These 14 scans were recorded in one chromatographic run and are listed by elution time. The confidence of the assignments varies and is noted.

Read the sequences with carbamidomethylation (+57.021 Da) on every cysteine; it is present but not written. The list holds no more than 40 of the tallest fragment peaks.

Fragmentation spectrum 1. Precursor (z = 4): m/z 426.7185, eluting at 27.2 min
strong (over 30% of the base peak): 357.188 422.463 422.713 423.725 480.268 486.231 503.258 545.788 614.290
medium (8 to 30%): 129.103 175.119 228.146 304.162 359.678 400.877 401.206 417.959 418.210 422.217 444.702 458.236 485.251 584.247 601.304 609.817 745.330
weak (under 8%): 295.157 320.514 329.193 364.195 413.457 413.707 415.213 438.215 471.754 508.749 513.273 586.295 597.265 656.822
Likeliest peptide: RAEEQMLKEREER
ID confidence: 99%
Chemical formula: C68H118N24O25S | Share of listed intensity explained: 79% | Bonds covered: 10 of 12 | Organism: Homo sapiens | Precursor neutral mass: 1702.845 Da
Identified fragments: 175.12 is y1 | 304.16 is y2 | 295.16 is y4 2+ | 359.68 is y5 2+ | 423.73 is y6 2+ | 480.27 is y7 2+ | 320.51 is y7 3+ | 545.79 is y8 2+ | 364.20 is y8 3+ | 609.82 is y9 2+ | 228.15 is b2 | 357.19 is b3 | 486.23 is b4 | 614.29 is b5 | 745.33 is b6 | 415.21 is y6-NH3 2+ | 471.75 is y7-NH3 2+ | 601.30 is y9-NH3 2+ | 597.27 is b5-NH3 | 329.19 is a3 | 458.24 is a4 | 586.30 is a5 | 422.22 is precursor-H2O 4+ | 422.46 is precursor-NH3 4+ | 422.71 is precursor-NH3 4+ isotope

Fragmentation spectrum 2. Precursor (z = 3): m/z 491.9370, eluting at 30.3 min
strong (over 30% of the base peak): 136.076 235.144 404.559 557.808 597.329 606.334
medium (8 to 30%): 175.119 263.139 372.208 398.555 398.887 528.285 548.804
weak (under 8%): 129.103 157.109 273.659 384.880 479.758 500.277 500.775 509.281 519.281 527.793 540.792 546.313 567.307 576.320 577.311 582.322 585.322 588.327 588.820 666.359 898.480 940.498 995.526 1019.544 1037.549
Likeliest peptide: YVPPSLRDGASRR
ID confidence: 90%
Chemical formula: C63H104N22O19 | Share of listed intensity explained: 81% | Bonds covered: 5 of 12 | Organism: Homo sapiens | Precursor neutral mass: 1472.789 Da
Identified fragments: 175.12 is y1 | 546.31 is y5 | 273.66 is y5 2+ | 509.28 is y9 2+ | 557.81 is y10 2+ | 372.21 is y10 3+ | 606.33 is y11 2+ | 404.56 is y11 3+ | 263.14 is b2 | 157.11 is y1-H2O | 500.28 is y9-H2O 2+ | 548.80 is y10-H2O 2+ | 597.33 is y11-H2O 2+ | 235.14 is a2 | 666.36 is int(PPSLRD) | 136.08 is imm. Y | 500.78 is y9-H2O 2+ isotope

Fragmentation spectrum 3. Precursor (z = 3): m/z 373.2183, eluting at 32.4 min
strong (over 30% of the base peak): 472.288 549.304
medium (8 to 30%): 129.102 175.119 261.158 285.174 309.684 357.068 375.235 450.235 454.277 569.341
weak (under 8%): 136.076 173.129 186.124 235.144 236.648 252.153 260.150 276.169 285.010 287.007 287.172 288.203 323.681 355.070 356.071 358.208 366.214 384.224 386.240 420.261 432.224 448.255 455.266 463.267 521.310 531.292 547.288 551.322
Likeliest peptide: TGKYVPPSLR
ID confidence: 99%
Chemical formula: C51H84N14O14 | Share of listed intensity explained: 69% | Bonds covered: 7 of 9 | Organism: Homo sapiens | Precursor neutral mass: 1116.633 Da
Identified fragments: 175.12 is y1 | 288.20 is y2 | 375.24 is y3 | 472.29 is y4 | 236.65 is y4 2+ | 569.34 is y5 | 285.17 is y5 2+ | 287.17 is b3 | 450.24 is b4 | 549.30 is b5 | 323.68 is b6 2+ | 358.21 is y3-NH3 | 454.28 is y4-H2O | 455.27 is y4-NH3 | 276.17 is y5-H2O 2+ | 432.22 is b4-H2O | 531.29 is b5-H2O | 521.31 is a5 | 186.12 is int(GK) | 448.26 is int(GKYV) | 136.08 is imm. Y

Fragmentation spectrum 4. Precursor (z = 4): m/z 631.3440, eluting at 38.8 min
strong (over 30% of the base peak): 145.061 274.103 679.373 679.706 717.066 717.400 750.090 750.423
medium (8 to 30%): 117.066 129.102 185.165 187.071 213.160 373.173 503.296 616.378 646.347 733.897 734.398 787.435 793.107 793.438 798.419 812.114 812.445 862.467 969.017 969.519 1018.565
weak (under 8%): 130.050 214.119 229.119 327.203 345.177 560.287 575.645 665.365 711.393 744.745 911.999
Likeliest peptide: SGEVLVNVKEHSRQINDIQLSR via the M+1 peak
ID confidence: 90%
Chemical formula: C106H181N35O36 | Share of listed intensity explained: 93% | Bonds covered: 13 of 21 | Organism: Homo sapiens | Precursor neutral mass: 2521.347 Da (M+1 peak)
Identified fragments: 503.30 is y4 | 616.38 is y5 | 665.37 is y11 2+ | 733.90 is y12 2+ | 798.42 is y13 2+ | 862.47 is y14 2+ | 912.00 is y15 2+ | 969.02 is y16 2+ | 646.35 is y16 3+ | 1018.57 is y17 2+ | 679.37 is y17 3+ | 717.07 is y18 3+ | 750.09 is y19 3+ | 793.11 is y20 3+ | 812.11 is y21 3+ | 145.06 is b2 | 274.10 is b3 | 373.17 is b4 | 117.07 is a2 | 345.18 is a4 | 185.17 is int(VL-CO) | 187.07 is int(GE) | 213.16 is int(VL) | 214.12 is int(VN) | 229.12 is int(EV) | 327.20 is int(LVN) | 679.71 is y17 3+ isotope | 717.40 is y18 3+ isotope | 734.40 is y12 2+ isotope | 750.42 is y19 3+ isotope | 793.44 is y20 3+ isotope | 812.45 is y21 3+ isotope | 969.52 is y16 2+ isotope

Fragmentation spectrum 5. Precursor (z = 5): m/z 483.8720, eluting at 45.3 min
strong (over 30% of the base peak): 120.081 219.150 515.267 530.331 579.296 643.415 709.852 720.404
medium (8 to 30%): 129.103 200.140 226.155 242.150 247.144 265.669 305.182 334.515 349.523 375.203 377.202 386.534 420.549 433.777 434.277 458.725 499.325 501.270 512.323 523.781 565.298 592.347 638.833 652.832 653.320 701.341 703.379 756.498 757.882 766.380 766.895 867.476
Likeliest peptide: DKDRRNMLQFNLQILPKSAK
ID confidence: 99%
Chemical formula: C105H179N33O30S | Share of listed intensity explained: 64% | Bonds covered: 8 of 19 | Organism: Homo sapiens | Precursor neutral mass: 2414.324 Da
Identified fragments: 305.18 is y3 | 530.33 is y5 | 265.67 is y5 2+ | 643.42 is y6 | 756.50 is y7 | 499.33 is y9 2+ | 458.73 is b7 2+ | 579.30 is b9 2+ | 386.53 is b9 3+ | 652.83 is b10 2+ | 709.85 is b11 2+ | 129.10 is y1-H2O | 200.14 is y2-H2O | 512.32 is y5-H2O | 433.78 is y8-H2O 2+ | 701.34 is b11-NH3 2+ | 757.88 is b12-NH3 2+ | 226.16 is int(PK) | 242.15 is int(LQ) | 375.20 is int(FNL) | 120.08 is imm. F | 434.28 is y8-H2O 2+ isotope

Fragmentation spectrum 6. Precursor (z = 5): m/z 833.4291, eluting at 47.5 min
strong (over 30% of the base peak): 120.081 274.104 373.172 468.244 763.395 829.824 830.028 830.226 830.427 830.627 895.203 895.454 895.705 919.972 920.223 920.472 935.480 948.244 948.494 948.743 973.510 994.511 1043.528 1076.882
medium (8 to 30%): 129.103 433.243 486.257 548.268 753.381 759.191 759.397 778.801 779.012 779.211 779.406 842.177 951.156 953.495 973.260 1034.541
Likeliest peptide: SGEVLVNVKEHSRQINDIQLSRDMTMFVTASKDNTAK via the M+1 peak
ID confidence: 90%
Chemical formula: C175H293N53O60S2 | Share of listed intensity explained: 44% | Bonds covered: 10 of 36 | Organism: Homo sapiens | Precursor neutral mass: 4162.109 Da (M+1 peak)
Identified fragments: 433.24 is y4 | 548.27 is y5 | 763.40 is y7 | 935.48 is y9 | 468.24 is y9 2+ | 1034.54 is y10 | 274.10 is b3 | 373.17 is b4 | 486.26 is b5 | 953.50 is b17 2+ | 994.51 is b26 3+ | 1043.53 is b27 3+ | 129.10 is y1-H2O | 829.82 is precursor-NH3 5+ | 120.08 is imm. F | 830.03 is precursor-NH3 5+ isotope | 830.23 is precursor-NH3 5+ 2nd isotope | 830.43 is precursor-NH3 5+ 3rd isotope

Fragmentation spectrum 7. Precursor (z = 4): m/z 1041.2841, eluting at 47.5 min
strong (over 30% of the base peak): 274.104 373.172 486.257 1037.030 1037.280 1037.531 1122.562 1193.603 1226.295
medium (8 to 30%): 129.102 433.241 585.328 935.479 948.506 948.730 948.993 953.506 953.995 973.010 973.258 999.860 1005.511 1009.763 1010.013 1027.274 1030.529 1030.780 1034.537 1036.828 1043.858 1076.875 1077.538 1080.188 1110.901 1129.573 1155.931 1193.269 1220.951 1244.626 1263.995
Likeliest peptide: SGEVLVNVKEHSRQINDIQLSRDMTMFVTASKDNTAK
ID confidence: 60%
Other possibilities: another sequence or form (40%)
Precursor neutral mass: 4161.107 Da
Identified fragments: 433.24 is y4 | 935.48 is y9 | 1034.54 is y10 | 1193.27 is y31 3+ | 1226.30 is y32 3+ | 1264.00 is y33 3+ | 973.01 is y34 4+ | 274.10 is b3 | 373.17 is b4 | 486.26 is b5 | 585.33 is b6 | 953.51 is b17 2+ | 129.10 is y1-H2O | 1037.03 is precursor-NH3 4+ | 973.26 is y34 4+ isotope | 1037.28 is precursor-NH3 4+ isotope | 1037.53 is precursor-NH3 4+ 2nd isotope | 1193.60 is y31 3+ isotope

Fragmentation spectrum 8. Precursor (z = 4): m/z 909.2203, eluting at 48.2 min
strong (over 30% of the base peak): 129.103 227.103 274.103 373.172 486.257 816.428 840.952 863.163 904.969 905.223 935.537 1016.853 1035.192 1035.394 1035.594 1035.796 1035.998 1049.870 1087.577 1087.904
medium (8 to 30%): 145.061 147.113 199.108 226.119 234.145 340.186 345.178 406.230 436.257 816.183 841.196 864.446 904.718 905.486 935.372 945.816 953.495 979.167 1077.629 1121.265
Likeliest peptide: SGEVLVNVKEHSRQINDIQLSRDMTMFVTASK via the M+1 peak
ID confidence: 90%
Chemical formula: C154H258N46O51S2 | Share of listed intensity explained: 52% | Bonds covered: 10 of 31 | Organism: Homo sapiens | Precursor neutral mass: 3632.852 Da (M+1 peak)
Identified fragments: 147.11 is y1 | 234.15 is y2 | 406.23 is y4 | 864.45 is y15 2+ | 945.82 is y24 3+ | 1016.85 is y26 3+ | 1049.87 is y27 3+ | 1087.58 is y28 3+ | 145.06 is b2 | 274.10 is b3 | 373.17 is b4 | 486.26 is b5 | 953.50 is b17 2+ | 129.10 is y1-H2O | 345.18 is a4 | 904.72 is precursor-NH3 4+ | 904.97 is precursor-NH3 4+ isotope | 905.22 is precursor-NH3 4+ 2nd isotope | 1087.90 is y28 3+ isotope

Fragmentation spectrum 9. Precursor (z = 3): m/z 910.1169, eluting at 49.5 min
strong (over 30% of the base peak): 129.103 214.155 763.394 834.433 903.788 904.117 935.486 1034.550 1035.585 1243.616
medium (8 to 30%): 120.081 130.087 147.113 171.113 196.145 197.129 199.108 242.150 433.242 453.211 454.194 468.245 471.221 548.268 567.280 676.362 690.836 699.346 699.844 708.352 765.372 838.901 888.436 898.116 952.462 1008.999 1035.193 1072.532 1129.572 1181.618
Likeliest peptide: QINDIQLSRDMTMFVTASKDNTAK via the M+1 peak
ID confidence: 85%
Other possibilities: another sequence or form (15%)
Chemical formula: C114H191N33O40S2 | Share of listed intensity explained: 82% | Bonds covered: 13 of 23 | Organism: Homo sapiens | Precursor neutral mass: 2727.329 Da (M+1 peak)
Identified fragments: 147.11 is y1 | 433.24 is y4 | 548.27 is y5 | 676.36 is y6 | 763.39 is y7 | 834.43 is y8 | 935.49 is y9 | 468.25 is y9 2+ | 1034.55 is y10 | 1181.62 is y11 | 1072.53 is y19 2+ | 1243.62 is y22 2+ | 242.15 is b2 | 471.22 is b4 | 708.35 is b12 2+ | 129.10 is y1-H2O | 130.09 is y1-NH3 | 453.21 is b4-H2O | 454.19 is b4-NH3 | 567.28 is b5-NH3 | 699.35 is b12-H2O 2+ | 699.84 is b12-NH3 2+ | 838.90 is b14-NH3 2+ | 888.44 is b15-NH3 2+ | 214.16 is a2 | 903.79 is precursor-H2O 3+ | 904.12 is precursor-NH3 3+ | 120.08 is imm. F

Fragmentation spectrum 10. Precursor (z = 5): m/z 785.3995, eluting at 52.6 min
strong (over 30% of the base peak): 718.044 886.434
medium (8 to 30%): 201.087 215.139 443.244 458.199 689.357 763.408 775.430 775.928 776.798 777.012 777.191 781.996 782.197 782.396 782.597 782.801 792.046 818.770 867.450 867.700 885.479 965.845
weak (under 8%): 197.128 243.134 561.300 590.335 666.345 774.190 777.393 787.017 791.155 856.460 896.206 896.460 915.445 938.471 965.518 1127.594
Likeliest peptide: RADDNATIRVTNLSEDTRETDLQELFRPFGSISR
ID confidence: 60%
Other possibilities: another sequence or form (40%)
Precursor neutral mass: 3921.961 Da
Identified fragments: 763.41 is y7 | 590.34 is y10 2+ | 775.43 is y13 2+ | 718.04 is y18 3+ | 458.20 is b4 | 886.43 is b16 2+ | 792.05 is b21 3+ | 915.45 is b24 3+ | 782.00 is precursor-NH3 5+ | 197.13 is int(TI-H2O) | 215.14 is int(TI) | 243.13 is int(EL) | 775.93 is y13 2+ isotope | 782.20 is precursor-NH3 5+ isotope | 782.40 is precursor-NH3 5+ 2nd isotope | 782.60 is precursor-NH3 5+ 3rd isotope

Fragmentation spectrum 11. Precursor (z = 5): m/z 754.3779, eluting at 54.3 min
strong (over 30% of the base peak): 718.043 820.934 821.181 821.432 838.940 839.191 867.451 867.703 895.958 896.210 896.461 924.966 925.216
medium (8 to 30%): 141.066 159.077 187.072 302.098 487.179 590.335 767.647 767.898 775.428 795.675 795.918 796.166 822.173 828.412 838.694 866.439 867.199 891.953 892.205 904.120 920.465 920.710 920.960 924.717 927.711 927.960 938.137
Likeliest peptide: ADDNATIRVTNLSEDTRETDLQELFRPFGSISR via the M+1 peak
ID confidence: 45%
Other possibilities: ADDNATIRVTN[+0.9840]LSEDTRETDLQELFRPFGSISR (40%); ADDN[+0.9840]ATIRVTNLSEDTRETDLQELFRPFGSISR (5%); another sequence or form (10%)
Organism: Homo sapiens | Precursor neutral mass: 3766.853 Da (M+1 peak)
Identified fragments, assuming the first: 590.34 is y10 2+ | 775.43 is y13 2+ | 718.04 is y18 3+ | 828.41 is y21 3+ | 904.12 is y23 3+ | 187.07 is b2 | 302.10 is b3 | 487.18 is b5 | 159.08 is a2

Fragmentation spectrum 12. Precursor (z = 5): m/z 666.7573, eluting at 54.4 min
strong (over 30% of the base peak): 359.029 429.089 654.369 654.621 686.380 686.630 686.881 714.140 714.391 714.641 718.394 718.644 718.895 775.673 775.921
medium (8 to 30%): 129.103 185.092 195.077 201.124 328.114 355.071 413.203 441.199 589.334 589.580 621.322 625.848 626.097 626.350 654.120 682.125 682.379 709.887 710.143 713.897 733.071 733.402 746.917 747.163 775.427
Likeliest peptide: ETDLQELFRPFGSISRIYLAKDKTTGQSK via the M+1 peak
ID confidence: 60%
Other possibilities: another sequence or form (40%)
Precursor neutral mass: 3328.750 Da (M+1 peak)
Identified fragments: 621.32 is y6 | 733.07 is y20 3+ | 129.10 is y1-H2O | 718.39 is y13-NH3 2+ | 328.11 is b3-H2O | 441.20 is b4-H2O | 718.90 is y13-NH3 2+ isotope | 733.40 is y20 3+ isotope

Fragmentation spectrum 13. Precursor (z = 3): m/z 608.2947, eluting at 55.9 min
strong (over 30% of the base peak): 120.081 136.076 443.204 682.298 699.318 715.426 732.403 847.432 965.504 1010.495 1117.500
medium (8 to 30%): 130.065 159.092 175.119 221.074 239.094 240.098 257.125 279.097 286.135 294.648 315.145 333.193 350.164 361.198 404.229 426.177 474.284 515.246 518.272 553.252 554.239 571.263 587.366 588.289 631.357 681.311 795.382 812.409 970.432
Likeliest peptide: QQWQQLYDTLNAWK via the M+1 peak
ID confidence: 90%
Chemical formula: C84H120N22O24 | Share of listed intensity explained: 61% | Bonds covered: 11 of 13 | Organism: Homo sapiens | Precursor neutral mass: 1821.862 Da (M+1 peak)
Identified fragments: 333.19 is y2 | 404.23 is y3 | 518.27 is y4 | 631.36 is y5 | 732.40 is y6 | 847.43 is y7 | 1010.50 is y8 | 257.13 is b2 | 443.20 is b3 | 571.26 is b4 | 699.32 is b5 | 812.41 is b6 | 240.10 is b2-NH3 | 426.18 is b3-NH3 | 553.25 is b4-H2O | 554.24 is b4-NH3 | 681.31 is b5-H2O | 682.30 is b5-NH3 | 795.38 is b6-NH3 | 279.10 is int(YD) | 315.15 is int(QW) | 136.08 is imm. Y | 159.09 is imm. W

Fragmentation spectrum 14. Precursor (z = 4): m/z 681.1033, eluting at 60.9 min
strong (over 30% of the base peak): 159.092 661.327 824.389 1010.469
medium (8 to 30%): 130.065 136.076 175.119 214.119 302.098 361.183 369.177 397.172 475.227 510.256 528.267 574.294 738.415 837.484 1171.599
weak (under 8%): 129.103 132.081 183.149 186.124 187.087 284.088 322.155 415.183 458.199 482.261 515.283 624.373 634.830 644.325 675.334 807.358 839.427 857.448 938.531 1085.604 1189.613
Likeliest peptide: EGDLLFTVAKDPIVNVWYSVNGER
ID confidence: 99%
Chemical formula: C124H189N31O38 | Share of listed intensity explained: 82% | Bonds covered: 12 of 23 | Organism: Homo sapiens | Precursor neutral mass: 2720.384 Da
Identified fragments: 175.12 is y1 | 361.18 is y3 | 475.23 is y4 | 574.29 is y5 | 661.33 is y6 | 824.39 is y7 | 1010.47 is y8 | 302.10 is b3 | 415.18 is b4 | 528.27 is b5 | 675.33 is b6 | 1189.61 is b11 | 458.20 is y4-NH3 | 807.36 is y7-NH3 | 284.09 is b3-H2O | 397.17 is b4-H2O | 510.26 is b5-H2O | 857.45 is b8-H2O | 1171.60 is b11-H2O | 634.83 is b12-H2O 2+ | 186.12 is int(VN-CO) | 214.12 is int(VN) | 136.08 is imm. Y | 159.09 is imm. W

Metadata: Sample: Homo sapiens. Cleaved with trypsin. Tandem mass spectra were obtained by HCD.